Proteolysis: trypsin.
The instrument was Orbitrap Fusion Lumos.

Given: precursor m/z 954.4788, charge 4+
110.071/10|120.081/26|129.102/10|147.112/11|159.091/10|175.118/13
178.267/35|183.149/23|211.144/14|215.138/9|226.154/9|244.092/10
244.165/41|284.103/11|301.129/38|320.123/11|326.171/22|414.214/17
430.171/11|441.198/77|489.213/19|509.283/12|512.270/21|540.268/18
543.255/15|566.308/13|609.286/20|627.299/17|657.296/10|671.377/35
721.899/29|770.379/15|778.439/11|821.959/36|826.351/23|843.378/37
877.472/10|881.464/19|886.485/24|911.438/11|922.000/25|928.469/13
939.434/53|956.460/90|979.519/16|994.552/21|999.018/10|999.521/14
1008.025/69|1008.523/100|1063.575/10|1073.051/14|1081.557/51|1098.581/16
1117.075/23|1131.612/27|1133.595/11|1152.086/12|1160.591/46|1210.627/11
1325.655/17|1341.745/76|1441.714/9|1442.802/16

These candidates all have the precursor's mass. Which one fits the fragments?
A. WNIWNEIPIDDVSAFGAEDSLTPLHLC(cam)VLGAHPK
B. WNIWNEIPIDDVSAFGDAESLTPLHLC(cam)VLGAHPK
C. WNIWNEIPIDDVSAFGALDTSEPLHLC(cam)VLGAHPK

Chosen: B (WNIWNEIPIDDVSAFGDAESLTPLHLC(cam)VLGAHPK). b and y ions matched to peaks: 22 for A, 24 for B and 18 for C.

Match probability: 99%
Assigned peaks: H immonium (110.071); F immonium (120.081); y1-18 (129.102); y1 (147.112); W immonium (159.091); int. IP-28 (183.149); int. IP (211.144); int. LT (215.138); y2-18 (226.154); int. NE (244.092); y2 (244.165); b2-17 (284.103); b2 (301.129); int. FGD (320.123); int. PID (326.171); b3 (414.214); int. WNE (430.171); int. PIDD (441.198); y5 (509.283); int. PIDDV (540.268); int. IWNE (543.255); y10^2 (566.308); int. PIDDVS (627.299); y12^2 (671.377); y13^2 (721.899); y14^2 (778.439); y15^2 (821.959); b6-17 (826.351); b6 (843.378); y16-18^2 (877.472); y8 (881.464); y16^2 (886.485); y17^2 (922.000); a7 (928.469); b7-17 (939.434); b7 (956.460); y18^2 (979.519); y9 (994.552); y19-18^2 (999.018); y19-18^2+i (999.521); y19^2 (1008.025); y19^2+i (1008.523); y20-17^2 (1073.051); y20^2 (1081.557); y21^2 (1117.075); y10 (1131.612); y22-17^2 (1152.086); y22^2 (1160.591); y12 (1341.745); y13 (1442.802)